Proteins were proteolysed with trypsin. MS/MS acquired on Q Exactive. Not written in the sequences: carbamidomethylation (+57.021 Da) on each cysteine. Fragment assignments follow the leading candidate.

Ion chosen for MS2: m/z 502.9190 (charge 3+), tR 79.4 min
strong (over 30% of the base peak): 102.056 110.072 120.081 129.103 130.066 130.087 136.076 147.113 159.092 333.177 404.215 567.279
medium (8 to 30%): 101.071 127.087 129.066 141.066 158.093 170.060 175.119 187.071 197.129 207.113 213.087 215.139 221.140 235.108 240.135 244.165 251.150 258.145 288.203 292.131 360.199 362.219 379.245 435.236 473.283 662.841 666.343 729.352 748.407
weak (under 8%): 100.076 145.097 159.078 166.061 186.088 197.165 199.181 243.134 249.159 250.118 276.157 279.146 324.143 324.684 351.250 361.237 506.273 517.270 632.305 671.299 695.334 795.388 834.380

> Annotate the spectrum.
147.113 y1 | 276.157 y2 | 333.177 y3 | 404.215 y4 | 567.279 y5 | 666.343 y6 | 795.388 y7 | 379.245 b3 | 129.103 y1-H2O | 130.087 y1-NH3 | 258.145 y2-H2O | 361.237 b3-H2O | 362.219 b3-NH3 | 695.334 b5-NH3 | 351.250 a3 | 101.071 int(AG-CO) | 129.066 int(AG) | 159.078 int(GE-CO) | 187.071 int(GE) | 207.113 int(YA-CO) | 235.108 int(YA) | 251.150 int(IH) | 292.131 int(YAG) | 324.143 int(HW) | 102.056 immonium E | 110.072 immonium H | 136.076 immonium Y | 159.092 immonium W

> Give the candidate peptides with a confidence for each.
KIHWM(+15.99)EVYAGEK
Chance of being right: 0.99
Also possible: none